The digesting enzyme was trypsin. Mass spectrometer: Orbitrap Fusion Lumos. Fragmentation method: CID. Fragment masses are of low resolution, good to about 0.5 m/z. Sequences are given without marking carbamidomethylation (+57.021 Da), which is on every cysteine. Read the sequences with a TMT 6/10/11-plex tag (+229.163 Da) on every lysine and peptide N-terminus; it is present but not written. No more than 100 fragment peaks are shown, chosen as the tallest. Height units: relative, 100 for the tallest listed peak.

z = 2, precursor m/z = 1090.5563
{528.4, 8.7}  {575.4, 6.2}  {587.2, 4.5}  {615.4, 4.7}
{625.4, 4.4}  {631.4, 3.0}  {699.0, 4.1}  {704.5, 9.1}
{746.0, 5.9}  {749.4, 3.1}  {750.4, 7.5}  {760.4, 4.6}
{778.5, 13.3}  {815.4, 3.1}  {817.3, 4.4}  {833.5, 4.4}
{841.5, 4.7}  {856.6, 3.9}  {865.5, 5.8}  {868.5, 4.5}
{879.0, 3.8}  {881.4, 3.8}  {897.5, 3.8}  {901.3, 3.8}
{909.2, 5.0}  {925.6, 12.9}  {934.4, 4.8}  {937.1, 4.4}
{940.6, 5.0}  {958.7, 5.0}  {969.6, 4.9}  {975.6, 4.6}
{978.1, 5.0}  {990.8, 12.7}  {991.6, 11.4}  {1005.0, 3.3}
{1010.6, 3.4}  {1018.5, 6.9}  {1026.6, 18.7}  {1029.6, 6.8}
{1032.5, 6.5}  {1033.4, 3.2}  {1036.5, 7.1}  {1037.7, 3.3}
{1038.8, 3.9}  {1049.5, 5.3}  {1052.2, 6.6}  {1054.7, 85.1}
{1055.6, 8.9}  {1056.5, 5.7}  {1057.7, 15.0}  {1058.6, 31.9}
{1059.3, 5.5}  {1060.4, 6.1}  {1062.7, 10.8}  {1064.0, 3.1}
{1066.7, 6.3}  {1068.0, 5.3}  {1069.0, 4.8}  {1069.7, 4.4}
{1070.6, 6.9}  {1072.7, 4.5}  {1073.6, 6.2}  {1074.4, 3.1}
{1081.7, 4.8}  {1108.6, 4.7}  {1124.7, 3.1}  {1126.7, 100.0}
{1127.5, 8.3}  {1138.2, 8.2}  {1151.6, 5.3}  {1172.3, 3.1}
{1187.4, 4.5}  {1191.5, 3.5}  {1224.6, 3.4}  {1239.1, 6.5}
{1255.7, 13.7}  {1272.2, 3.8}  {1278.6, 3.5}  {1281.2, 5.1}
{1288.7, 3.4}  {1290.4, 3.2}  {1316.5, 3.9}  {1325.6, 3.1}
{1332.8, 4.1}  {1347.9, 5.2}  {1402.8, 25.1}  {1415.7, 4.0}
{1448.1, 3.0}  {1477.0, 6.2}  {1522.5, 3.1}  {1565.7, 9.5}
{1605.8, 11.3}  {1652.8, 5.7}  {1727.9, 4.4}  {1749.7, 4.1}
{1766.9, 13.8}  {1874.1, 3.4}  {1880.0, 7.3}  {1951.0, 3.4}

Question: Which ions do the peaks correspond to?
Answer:
528.4 b3
575.4 y5
615.4 b4
704.5 y6
778.5 b5
815.4 y7-H2O
833.5 y7
925.6 b6
940.6 y16(2+)
1026.6 a7
1029.6 y9
1054.7 b7
1055.6 b7 M+1
1108.6 y10-H2O
1126.7 y10
1127.5 y10 M+1
1151.6 b8
1255.7 y11
1347.9 b10
1402.8 y12
1477.0 b11
1565.7 y13
1605.8 b12
1652.8 y14
1766.9 y15
1880.0 y16

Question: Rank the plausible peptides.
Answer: {"ALNSYFEPPVEESALER": 0.99}

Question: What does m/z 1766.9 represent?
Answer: The ion y15 gives the peak at m/z 1766.9; it corresponds to the last 15 residues (NSYFEPPVEESALER), charge 1+.

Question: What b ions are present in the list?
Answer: b3, b4, b5, b6, b7, b8, b10, b11 and b12.

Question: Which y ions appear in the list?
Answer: y5, y6, y7, y9, y10, y11, y12, y13, y14, y15 and y16.

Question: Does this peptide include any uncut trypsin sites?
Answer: No.